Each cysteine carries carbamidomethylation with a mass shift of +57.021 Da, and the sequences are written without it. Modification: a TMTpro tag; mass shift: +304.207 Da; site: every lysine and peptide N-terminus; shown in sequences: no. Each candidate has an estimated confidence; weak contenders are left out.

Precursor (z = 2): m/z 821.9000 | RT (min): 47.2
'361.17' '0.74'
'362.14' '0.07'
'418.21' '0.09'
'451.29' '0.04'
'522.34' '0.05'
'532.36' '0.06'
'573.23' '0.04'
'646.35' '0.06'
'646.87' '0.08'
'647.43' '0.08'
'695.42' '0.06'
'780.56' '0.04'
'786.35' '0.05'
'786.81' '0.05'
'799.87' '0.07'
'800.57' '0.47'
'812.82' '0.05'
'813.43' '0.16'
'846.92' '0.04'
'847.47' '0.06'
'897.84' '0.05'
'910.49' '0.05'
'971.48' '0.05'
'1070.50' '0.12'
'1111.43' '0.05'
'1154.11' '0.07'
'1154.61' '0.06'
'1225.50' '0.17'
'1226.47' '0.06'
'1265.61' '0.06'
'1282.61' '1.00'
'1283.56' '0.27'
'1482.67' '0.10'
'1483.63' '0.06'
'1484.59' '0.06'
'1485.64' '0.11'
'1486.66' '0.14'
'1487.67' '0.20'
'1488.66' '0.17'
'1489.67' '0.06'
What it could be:
1. INYQSCPDWR 99%
Formula: C66[13C]7H108N18[15N]2O21S
Calculated mass: 1641.7894 Da
Precursor mass error: -2.4 ppm
Explained intensity: 55%
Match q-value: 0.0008
Source protein: ADP-ribosyl cyclase/cyclic ADP-ribose hydrolase 1 (CD38, P28907)
Residues the ladder does not order: Q4-S5, P7-D8, W9-R10
Explained peaks:
'361.17' '0.74' [y2]
'362.14' '0.07' [y2 13C]
'418.21' '0.09' [b1]
'451.29' '0.04' [n/a]
'522.34' '0.05' [n/a]
'532.36' '0.06' [b2]
'573.23' '0.04' [y4]
'646.35' '0.06' [n/a]
'646.87' '0.08' [n/a]
'647.43' '0.08' [n/a]
'695.42' '0.06' [b3]
'780.56' '0.04' [n/a]
'786.35' '0.05' [n/a]
'786.81' '0.05' [n/a]
'799.87' '0.07' [n/a]
'800.57' '0.47' [n/a]
'812.82' '0.05' [precursor-H2O^2+]
'813.43' '0.16' [n/a]
'846.92' '0.04' [n/a]
'847.47' '0.06' [n/a]
'897.84' '0.05' [n/a]
'910.49' '0.05' [b5]
'971.48' '0.05' [n/a]
'1070.50' '0.12' [b6]
'1111.43' '0.05' [y8]
'1154.11' '0.07' [n/a]
'1154.61' '0.06' [n/a]
'1225.50' '0.17' [y9]
'1226.47' '0.06' [y9 13C]
'1265.61' '0.06' [b8-NH3]
'1282.61' '1.00' [b8]
'1283.56' '0.27' [b8 13C]
'1482.67' '0.10' [n/a]
'1483.63' '0.06' [n/a]
'1484.59' '0.06' [n/a]
'1485.64' '0.11' [n/a]
'1486.66' '0.14' [n/a]
'1487.67' '0.20' [n/a]
'1488.66' '0.17' [n/a]
'1489.67' '0.06' [n/a]

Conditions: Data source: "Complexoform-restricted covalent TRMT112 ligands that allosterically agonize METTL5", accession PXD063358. The sample derives from Homo sapiens. Sample conditions: strain: Ramos; material: cells; extract: streptavidin enrichment of probe-labelled proteins (protein-directed ABPP); method: TMT multiplex, MS3, Orbitrap; multiplexed conditions: DMSO or competitors FWG-1A, FWG-1B, FWG-2A, FWG-2B (50 µM, 3 h) followed by alkyne probes FWG-3A, FWG-3B, FWG-4A, FWG-4B (10 µM, 1 h); fraction: 07. Protein cleavage by trypsin. Fragmentation type: CID. Fragment masses are of low resolution, good to about 0.5 m/z.